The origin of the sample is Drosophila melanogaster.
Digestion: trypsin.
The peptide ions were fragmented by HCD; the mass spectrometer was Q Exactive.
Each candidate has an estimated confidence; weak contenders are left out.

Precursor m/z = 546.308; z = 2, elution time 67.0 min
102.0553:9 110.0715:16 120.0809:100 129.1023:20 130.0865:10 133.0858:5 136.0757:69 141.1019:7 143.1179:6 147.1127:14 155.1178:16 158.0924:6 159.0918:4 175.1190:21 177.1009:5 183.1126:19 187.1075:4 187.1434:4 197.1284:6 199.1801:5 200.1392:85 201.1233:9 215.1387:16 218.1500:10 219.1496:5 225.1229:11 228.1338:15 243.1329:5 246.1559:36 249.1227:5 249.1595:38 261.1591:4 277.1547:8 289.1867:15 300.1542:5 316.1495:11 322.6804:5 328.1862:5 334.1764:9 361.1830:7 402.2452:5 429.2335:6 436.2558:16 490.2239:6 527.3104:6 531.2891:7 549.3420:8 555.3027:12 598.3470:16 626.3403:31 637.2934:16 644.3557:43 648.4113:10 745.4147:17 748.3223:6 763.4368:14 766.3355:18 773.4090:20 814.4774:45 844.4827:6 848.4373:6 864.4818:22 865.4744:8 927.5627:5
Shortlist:
1) NLTDVLFAAK	99%
Mods: none; Elemental formula: C50H82N12O15; Monoisotopic mass: 1090.6023 Da; Matched intensity: 37%; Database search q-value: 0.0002; Protein's organism: Drosophila melanogaster; Neutral mass: 1090.601 Da
What each peak is: 120.0809 immonium F | 200.1392 a2 | 864.4818 y8 | 129.1023 y1-H2O | 436.2558 y4 | 228.1338 b2 | 289.1867 y3 | 763.4368 y7 | 147.1127 y1 | 316.1495 internal TDV | 218.1500 y2 | 130.0865 y1-NH3 | 648.4113 y6 | 201.1233 y2-NH3 | 549.3420 y5 | 429.2335 internal LTDV | 328.1862 internal DVL